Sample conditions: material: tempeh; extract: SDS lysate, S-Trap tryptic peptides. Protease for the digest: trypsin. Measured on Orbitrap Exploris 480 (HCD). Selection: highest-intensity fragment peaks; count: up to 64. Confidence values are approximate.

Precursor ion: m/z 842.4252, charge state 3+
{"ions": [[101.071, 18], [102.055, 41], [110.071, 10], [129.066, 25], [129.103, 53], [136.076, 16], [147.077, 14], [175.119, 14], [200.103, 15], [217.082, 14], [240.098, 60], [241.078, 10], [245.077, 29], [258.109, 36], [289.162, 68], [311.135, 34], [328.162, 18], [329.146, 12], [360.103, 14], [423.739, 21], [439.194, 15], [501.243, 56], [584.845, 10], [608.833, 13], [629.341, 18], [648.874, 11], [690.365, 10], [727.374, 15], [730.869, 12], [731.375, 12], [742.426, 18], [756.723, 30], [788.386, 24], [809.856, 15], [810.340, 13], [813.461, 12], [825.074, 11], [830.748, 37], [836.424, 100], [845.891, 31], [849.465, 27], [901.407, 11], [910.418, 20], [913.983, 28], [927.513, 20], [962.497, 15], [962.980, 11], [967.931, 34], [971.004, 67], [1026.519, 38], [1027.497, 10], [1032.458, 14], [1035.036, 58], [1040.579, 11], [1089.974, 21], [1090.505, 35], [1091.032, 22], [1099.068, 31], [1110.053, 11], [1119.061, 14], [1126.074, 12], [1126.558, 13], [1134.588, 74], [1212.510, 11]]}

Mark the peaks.
y_1 (175.119); y_2 (289.162); y_4 (501.243); y_5 (629.341); y_6 (742.426); y_7 (813.461); y_8 (927.513); y_9 (1040.579); y_10^2 (584.845); y_11^2 (648.874); y_14^2 (849.465); y_15^2 (913.983); y_16^2 (971.004); y_17^2 (1035.036); y_18^2 (1099.068); y_19^2 (1134.588); y_19^3 (756.723); b_2 (258.109); b_3 (329.146); b_19^2 (1119.061); y_16-NH3^2 (962.497); y_17-NH3^2 (1026.519); y_19-NH3^2 (1126.074); b_2-H2O (240.098); b_3-H2O (311.135); b_4-H2O (439.194); b_7-H2O (810.340); b_10-NH3 (1212.510); b_19-H2O^2 (1110.053); a_1 (102.055); parent-H2O^3 (836.424); internal QA (200.103); internal QAQ (328.162); imm. Q (101.071)

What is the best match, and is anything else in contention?
EQAQQNEC[Carbamidomethyl]QIQKLNALKPDNR (confidence 99%)